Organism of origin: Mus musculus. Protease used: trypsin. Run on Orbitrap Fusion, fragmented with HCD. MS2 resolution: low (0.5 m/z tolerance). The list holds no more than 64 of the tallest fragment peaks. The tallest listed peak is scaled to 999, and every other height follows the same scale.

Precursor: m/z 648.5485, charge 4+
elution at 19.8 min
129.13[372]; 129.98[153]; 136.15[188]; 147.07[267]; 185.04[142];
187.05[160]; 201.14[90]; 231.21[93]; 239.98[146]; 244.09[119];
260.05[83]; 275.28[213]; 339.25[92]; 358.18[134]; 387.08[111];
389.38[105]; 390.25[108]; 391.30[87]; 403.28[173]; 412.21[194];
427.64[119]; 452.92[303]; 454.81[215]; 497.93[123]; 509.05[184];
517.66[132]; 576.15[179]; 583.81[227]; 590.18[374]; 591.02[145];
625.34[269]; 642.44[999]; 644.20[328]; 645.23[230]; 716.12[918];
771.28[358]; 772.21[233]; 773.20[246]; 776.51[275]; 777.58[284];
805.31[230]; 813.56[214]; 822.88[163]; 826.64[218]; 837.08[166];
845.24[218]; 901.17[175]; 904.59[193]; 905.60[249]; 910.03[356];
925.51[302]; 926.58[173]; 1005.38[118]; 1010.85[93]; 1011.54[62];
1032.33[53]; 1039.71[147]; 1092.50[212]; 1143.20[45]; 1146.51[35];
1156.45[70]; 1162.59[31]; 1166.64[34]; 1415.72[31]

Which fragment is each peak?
{"642.44": "b7", "716.12": "y14 2+", "129.13": "y1-H2O or b2 2+", "910.03": "y17 2+", "644.20": "p-H2O 4+", "625.34": "b7-NH3", "147.07": "y1", "773.20": "b8", "805.31": "y8", "845.24": "y16 2+", "275.28": "y2", "1092.50": "y11", "412.21": "b4-NH3", "576.15": "y5", "403.28": "y8 2+", "1005.38": "y10", "390.25": "y3", "1010.85": "y19 2+"}

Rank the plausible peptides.
QQDGAAAMEMQPLKSAEGGDADDKK [99%]

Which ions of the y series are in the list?
y1, y2, y3, y5, y8, y10, y11, y14, y16, y17 and y19.

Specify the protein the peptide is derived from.
Plasma membrane calcium-transporting ATPase 2 (Atp2b2, Q9R0K7), residues 305 to 329.

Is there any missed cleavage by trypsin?
The chain stayed uncut after K14 and K24, which makes 2.